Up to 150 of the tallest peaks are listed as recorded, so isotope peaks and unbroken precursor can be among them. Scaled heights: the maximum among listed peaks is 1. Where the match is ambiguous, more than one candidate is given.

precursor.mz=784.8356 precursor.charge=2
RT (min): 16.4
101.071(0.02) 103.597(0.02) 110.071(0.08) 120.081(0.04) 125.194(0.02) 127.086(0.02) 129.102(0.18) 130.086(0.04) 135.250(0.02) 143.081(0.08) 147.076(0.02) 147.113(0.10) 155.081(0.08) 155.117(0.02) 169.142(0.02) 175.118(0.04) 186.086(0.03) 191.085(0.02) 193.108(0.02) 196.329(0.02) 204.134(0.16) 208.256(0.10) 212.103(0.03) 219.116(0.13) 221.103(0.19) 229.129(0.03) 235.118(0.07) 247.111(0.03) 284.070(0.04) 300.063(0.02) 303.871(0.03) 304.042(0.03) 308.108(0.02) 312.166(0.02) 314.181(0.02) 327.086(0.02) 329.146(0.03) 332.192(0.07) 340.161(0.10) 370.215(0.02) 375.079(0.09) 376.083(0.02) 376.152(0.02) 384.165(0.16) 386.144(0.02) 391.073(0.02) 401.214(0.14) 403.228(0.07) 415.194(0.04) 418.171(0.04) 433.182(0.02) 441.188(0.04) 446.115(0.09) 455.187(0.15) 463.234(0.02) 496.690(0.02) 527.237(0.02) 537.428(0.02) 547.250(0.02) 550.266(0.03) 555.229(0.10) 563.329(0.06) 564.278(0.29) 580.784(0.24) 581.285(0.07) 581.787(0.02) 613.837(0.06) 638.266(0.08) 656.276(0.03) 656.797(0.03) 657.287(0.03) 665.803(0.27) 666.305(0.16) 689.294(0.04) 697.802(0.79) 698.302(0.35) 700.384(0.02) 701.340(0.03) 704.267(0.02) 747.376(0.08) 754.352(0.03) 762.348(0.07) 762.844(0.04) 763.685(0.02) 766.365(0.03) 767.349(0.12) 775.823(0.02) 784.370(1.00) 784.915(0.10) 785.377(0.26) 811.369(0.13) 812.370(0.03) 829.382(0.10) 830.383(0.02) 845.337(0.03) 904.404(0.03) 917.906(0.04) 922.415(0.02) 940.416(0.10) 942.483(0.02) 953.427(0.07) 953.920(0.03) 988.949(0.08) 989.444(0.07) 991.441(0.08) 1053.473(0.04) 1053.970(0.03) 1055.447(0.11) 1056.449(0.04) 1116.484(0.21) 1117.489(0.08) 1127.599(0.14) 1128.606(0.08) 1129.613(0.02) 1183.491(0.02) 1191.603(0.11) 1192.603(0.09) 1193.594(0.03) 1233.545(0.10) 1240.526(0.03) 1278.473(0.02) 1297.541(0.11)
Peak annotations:
* 101.071 = imm(Q)
* 120.081 = imm(F)
* 129.102 = y1-18
* 130.086 = y1-17
* 147.076 = a2
* 147.113 = y1
* 204.134 = y2
* 212.103 = int(PGG)
* 314.181 = y3-18
* 329.146 = b4
* 332.192 = y3
* 340.161 = int(PGGQ)
* 403.228 = y4
* 455.187 = int(PGGQD)
* 550.266 = y5
* 665.803 = y14-64^2
* 666.305 = y14-64^2 iso1
* 689.294 = y14-17^2
* 697.802 = y14^2
* 698.302 = y14^2 iso1
* 747.376 = y8-64
* 754.352 = y7
* 775.823 = precursor-18^2
* 811.369 = y8
* 812.370 = y8 iso1
* 922.415 = y9-18
* 940.416 = y9
* 991.441 = y10-64
* 1055.447 = y10
* 1056.449 = y10 iso1
* 1183.491 = y11
* 1233.545 = y13-64
* 1240.526 = y12
* 1297.541 = y13
Possible peptides:
1. SSPGGQDEGGFM[Oxidation]AQGK | 99%
Monoisotopic mass: 1567.6573 Da; Error: -0.4 ppm; Bonds covered: 13 of 15; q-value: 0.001; Protein match: Paxillin (PXN, P49023); Location: 302-317; Measured neutral mass: 1567.657 Da; Order taken from the database: G10-F11

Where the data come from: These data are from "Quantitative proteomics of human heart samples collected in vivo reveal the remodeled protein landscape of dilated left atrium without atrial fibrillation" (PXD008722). Derived from Homo sapiens. The protease here was trypsin. Instrument = Q Exactive; fragmentation = HCD.